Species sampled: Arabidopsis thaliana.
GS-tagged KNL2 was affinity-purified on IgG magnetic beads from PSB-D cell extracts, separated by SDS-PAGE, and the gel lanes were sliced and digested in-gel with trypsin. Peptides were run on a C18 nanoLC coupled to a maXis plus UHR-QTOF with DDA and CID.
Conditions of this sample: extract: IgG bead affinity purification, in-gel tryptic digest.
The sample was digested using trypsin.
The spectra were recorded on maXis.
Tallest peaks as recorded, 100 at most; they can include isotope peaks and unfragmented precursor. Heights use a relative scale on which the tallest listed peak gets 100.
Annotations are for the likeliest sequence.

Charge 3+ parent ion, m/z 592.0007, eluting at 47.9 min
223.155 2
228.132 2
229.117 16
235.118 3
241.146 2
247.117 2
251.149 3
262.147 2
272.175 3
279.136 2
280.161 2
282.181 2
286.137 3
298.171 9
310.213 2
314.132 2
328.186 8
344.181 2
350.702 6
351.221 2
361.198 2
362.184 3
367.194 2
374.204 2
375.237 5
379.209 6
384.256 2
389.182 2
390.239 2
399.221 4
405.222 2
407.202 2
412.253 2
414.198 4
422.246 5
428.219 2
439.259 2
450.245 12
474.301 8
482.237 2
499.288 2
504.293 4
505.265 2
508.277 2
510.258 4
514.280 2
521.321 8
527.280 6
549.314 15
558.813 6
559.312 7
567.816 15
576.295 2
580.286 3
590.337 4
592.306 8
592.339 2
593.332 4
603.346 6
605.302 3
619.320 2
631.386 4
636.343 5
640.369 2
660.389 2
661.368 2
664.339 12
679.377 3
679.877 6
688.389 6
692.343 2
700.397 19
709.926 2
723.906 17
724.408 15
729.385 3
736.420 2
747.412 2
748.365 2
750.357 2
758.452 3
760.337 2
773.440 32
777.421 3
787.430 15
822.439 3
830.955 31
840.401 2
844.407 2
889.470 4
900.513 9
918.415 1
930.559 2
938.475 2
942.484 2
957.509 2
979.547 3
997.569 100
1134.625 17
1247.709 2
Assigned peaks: [(223.155, "int. LH-CO"), (229.117, "b2"), (235.118, "int. HP"), (251.149, "int. LH"), (262.147, "y2"), (286.137, "int. DVA"), (314.132, "int. SPE"), (328.186, "b3"), (350.702, "y6++"), (375.237, "y3"), (379.209, "int. QLH"), (399.221, "b4"), (412.253, "int. VAQL"), (414.198, "int. DVAQ"), (450.245, "int. AQLH"), (474.301, "y4"), (499.288, "y9++"), (510.258, "b5-NH3"), (527.280, "b5"), (558.813, "y10-H2O++"), (559.312, "y10-H2O++ M+1"), (567.816, "y10++"), (603.346, "y5"), (640.369, "b6"), (679.377, "y12-H2O++"), (679.877, "y12-NH3++"), (688.389, "y12++"), (700.397, "y6"), (723.906, "y13++"), (724.408, "y13++ M+1"), (773.440, "y14++"), (777.421, "b7"), (787.430, "y7"), (822.439, "y15-NH3++"), (830.955, "y15++"), (900.513, "y8"), (979.547, "y9-H2O"), (997.569, "y9"), (1134.625, "y10"), (1247.709, "y11")]
Call: LDVAQLHPLSPEVISR
Confidence in the match: 99%
Chemical formula: C79H132N22O24; Explained intensity: 70%; Bond coverage: 14 of 15